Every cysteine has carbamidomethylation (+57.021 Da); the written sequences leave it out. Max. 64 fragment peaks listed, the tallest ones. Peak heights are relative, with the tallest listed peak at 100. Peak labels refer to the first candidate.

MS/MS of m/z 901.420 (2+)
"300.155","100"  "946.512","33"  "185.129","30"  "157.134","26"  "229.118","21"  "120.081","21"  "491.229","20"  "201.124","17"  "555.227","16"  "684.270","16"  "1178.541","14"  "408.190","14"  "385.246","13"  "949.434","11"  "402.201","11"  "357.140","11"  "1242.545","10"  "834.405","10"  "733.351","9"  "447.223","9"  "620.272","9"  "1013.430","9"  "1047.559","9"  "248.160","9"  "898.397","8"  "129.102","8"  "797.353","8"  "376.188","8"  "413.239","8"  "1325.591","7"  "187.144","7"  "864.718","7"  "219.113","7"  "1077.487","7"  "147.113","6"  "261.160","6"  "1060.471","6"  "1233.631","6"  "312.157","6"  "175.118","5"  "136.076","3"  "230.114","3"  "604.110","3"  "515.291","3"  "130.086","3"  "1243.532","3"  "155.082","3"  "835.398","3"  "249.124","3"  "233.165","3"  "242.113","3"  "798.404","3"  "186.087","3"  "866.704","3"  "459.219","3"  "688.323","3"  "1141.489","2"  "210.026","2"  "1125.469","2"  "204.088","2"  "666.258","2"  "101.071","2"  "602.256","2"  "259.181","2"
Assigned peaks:
  147.11 y1
  248.16 y2
  408.19 y3
  555.23 y4
  684.27 y5
  797.35 y6
  898.40 y7
  1013.43 y8
  1141.49 y9
  1242.55 y10
  185.13 b2
  300.16 b3
  413.24 b4
  129.10 y1-H2O
  130.09 y1-NH3
  491.23 y4-CH4SO
  620.27 y5-CH4SO
  666.26 y5-H2O
  733.35 y6-CH4SO
  834.41 y7-CH4SO
  949.43 y8-CH4SO
  1077.49 y9-CH4SO
  1178.54 y10-CH4SO
  157.13 a2
  385.25 a4
  201.12 internal LD-CO
  229.12 internal LD
  230.11 internal TQ
  233.17 internal LF-CO
  249.12 internal FT
  261.16 internal LF
  376.19 internal DLF
  101.07 imm. Q
  120.08 imm. F
Assignment: ALDLFTQDTLEM(ox)CTK - confident
Modified residues: oxidation on M12
Molecular formula: C76H124N18O28S2
Theoretical neutral mass: 1800.8274 Da
Bond coverage: 13 of 14
Protein match: Dynein axonemal heavy chain 17 (DNAH17, Q9UFH2)
Residues: 4005-4019
Neutral mass: 1800.825 Da

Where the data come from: The sample derives from Homo sapiens. Sample details: material: ejaculated spermatozoa. The protease here was trypsin. Fragmented by HCD.